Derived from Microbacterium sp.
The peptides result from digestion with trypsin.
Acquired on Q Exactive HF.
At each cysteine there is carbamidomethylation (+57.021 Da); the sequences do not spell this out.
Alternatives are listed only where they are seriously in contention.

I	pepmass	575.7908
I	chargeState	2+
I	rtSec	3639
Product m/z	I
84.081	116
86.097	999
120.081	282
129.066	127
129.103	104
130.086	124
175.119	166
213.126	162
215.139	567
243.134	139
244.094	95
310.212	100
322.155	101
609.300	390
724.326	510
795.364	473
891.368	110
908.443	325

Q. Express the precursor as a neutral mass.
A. Take the m/z, subtract 1.00728, multiply what remains by 2, and you get 1149.567 Da.

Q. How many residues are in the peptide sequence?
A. 10 residues.

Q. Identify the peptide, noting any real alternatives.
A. ELLADYAAER
P(correct): 0.99

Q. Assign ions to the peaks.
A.
immonium L/I: 86.097
y1: 175.119
a2: 215.139
b2: 243.134
y5: 609.300
y6: 724.326
y7: 795.364
y8: 908.443

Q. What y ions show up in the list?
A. y1, y5, y6, y7 and y8.

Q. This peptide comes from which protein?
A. ECF RNA polymerase sigma factor SigR (sigR, A0A4Y4B8I7, Microbacterium maritypicum), residues 200 to 209 (other genes whose proteins hold it: 3).

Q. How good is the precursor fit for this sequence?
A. The calculated m/z equals 575.7906; accordingly, the error equals +0.4 ppm.

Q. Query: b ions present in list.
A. b2.